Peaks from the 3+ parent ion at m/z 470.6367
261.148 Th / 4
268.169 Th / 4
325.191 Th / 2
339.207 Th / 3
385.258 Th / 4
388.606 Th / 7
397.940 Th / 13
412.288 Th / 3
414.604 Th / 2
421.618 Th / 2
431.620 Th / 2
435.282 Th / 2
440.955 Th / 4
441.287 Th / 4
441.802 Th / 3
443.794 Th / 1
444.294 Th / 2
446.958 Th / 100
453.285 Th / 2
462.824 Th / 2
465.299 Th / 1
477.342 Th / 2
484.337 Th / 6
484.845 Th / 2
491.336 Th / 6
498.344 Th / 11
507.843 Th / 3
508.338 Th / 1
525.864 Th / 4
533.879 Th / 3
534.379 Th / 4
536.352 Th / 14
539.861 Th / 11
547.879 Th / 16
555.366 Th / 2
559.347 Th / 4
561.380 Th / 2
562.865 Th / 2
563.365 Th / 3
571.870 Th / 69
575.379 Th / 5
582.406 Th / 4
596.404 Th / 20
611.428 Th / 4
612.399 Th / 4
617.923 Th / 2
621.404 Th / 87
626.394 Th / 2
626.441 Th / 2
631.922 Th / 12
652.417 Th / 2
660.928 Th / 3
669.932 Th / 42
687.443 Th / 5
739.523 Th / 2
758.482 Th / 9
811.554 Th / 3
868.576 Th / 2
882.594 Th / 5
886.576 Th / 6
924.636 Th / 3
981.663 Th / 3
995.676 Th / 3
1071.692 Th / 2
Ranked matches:
#1 APVAGKKAKKGILE | 0.99
Modified residues: none | Calculated monoisotopic mass: 1408.8766 Da | Precursor error: +8.3 ppm | Matched intensity: 70% | Measured neutral mass: 1408.888 Da | Residues whose order the peaks leave open: K10-I12
Peak labels:
* 261.148 = y_2+
* 559.347 = y_5+
* 687.443 = y_6+
* 758.482 = y_7+
* 886.576 = y_8+
* 443.794 = y_8++
* 507.843 = y_9++
* 1071.692 = y_10+
* 536.352 = y_10++
* 571.870 = y_11++
* 621.404 = y_12++
* 414.604 = y_12+++
* 669.932 = y_13++
* 446.958 = y_13+++
* 268.169 = b_3+
* 339.207 = b_4+
* 652.417 = b_7+
* 575.379 = b_12++
* 631.922 = b_13++
* 868.576 = y_8-H2O+
* 435.282 = y_8-NH3++
* 562.865 = y_11-H2O++
* 612.399 = y_12-H2O++
* 660.928 = y_13-H2O++
* 325.191 = int. PVAG
* 385.258 = int. AGKK
* 453.285 = int. PVAGK

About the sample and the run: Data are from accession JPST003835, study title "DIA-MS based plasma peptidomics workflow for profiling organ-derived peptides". Taxonomy: Mus musculus. Sample conditions: material: liver; extract: endogenous peptide extract. No protease digestion was performed before the peptides were measured. Acquired on timsTOF HT.